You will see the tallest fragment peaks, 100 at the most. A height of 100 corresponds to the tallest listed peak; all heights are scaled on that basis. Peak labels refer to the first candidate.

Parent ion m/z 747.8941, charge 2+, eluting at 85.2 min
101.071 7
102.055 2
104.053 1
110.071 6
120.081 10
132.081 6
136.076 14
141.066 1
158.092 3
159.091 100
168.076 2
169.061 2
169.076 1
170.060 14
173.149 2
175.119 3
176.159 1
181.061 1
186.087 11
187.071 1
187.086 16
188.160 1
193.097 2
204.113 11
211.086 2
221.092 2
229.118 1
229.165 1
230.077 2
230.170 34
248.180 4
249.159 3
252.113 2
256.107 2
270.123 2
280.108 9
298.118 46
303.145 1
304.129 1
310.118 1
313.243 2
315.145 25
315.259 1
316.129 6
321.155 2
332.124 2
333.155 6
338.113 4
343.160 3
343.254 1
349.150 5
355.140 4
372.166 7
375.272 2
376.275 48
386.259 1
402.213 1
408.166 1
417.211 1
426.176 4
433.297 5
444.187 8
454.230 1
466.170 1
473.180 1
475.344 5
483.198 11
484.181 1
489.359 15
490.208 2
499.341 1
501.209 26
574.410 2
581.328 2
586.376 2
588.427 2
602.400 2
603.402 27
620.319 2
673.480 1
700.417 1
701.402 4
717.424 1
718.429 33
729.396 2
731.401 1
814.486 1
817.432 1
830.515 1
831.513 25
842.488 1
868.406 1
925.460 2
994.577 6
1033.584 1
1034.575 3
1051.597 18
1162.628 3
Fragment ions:
101.071 imm(Q)
102.055 a(1)
136.076 imm(Y)
158.092 QG-CO internal
159.091 imm(W)
186.087 QG internal
193.097 GY-CO internal
221.092 GY internal
229.118 ID internal
230.077 DN internal
230.170 cleaved tag
298.118 b(2)-H2O
315.145 WQ internal
316.129 b(2)
343.160 IDN internal
349.150 QGY internal
372.166 WQG internal
376.275 y(1)
426.176 b(3)-H2O
444.187 b(3)
483.198 b(4)-H2O
484.181 b(4)-NH3
489.359 y(2)
501.209 b(4)
581.328 y(8)-H2O^2+
586.376 y(3)-NH3
603.402 y(3)
700.417 y(4)-H2O
701.402 y(4)-NH3
718.429 y(4)
814.486 y(5)-NH3
831.513 y(5)
994.577 y(6)
1033.584 y(7)-H2O
1034.575 y(7)-NH3
1051.597 y(7)
1162.628 y(8)-NH3
Best match: [Acetyl]-SWQGYIDNLK[TMT6plex]
Conf.: high
Modified residues: acetylation on the N-terminus and a TMT 6/10/11-plex tag on K10 | Formula: C66[13C]4H104N15[15N]O20 | Intensity explained: 74% | Protein match: Profilin (pfn1, A0A669DI28) | Order taken from the database: S1-W2

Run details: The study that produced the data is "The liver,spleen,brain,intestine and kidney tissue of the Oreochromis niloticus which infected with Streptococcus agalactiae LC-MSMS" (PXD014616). The sample is from Oreochromis niloticus niloticus. Experimental condition: fraction: 10. The enzyme used for digestion was trypsin. MS instrument: Q Exactive | fragmentation: HCD.